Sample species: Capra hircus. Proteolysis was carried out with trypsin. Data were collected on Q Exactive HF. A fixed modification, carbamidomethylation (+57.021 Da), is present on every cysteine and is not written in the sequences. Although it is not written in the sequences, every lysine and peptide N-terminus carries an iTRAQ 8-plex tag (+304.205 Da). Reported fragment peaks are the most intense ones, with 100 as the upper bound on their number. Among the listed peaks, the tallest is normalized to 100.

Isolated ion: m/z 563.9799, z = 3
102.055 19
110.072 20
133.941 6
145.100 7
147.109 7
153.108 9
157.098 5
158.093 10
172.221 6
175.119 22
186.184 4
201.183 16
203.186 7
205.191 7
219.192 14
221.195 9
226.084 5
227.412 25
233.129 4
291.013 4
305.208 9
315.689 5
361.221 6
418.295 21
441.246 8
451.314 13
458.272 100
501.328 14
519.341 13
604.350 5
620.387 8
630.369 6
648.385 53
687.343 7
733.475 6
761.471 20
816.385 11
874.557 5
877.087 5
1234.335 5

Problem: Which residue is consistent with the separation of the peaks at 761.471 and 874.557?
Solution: The spacing of 113.086 matches leucine or isoleucine (L/I), whose residue mass is 113.084.

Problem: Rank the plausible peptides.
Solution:
1. LTELLENDPSVR: confident

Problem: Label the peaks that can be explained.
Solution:
175.119 → y(1)
361.221 → y(3)
458.272 → y(4)
687.343 → y(6)
816.385 → y(7)
418.295 → b(1)
519.341 → b(2)
648.385 → b(3)
761.471 → b(4)
874.557 → b(5)
158.093 → y(1)-NH3
441.246 → y(4)-NH3
501.328 → b(2)-H2O
630.369 → b(3)-H2O
620.387 → a(3)
733.475 → a(4)
102.055 → imm E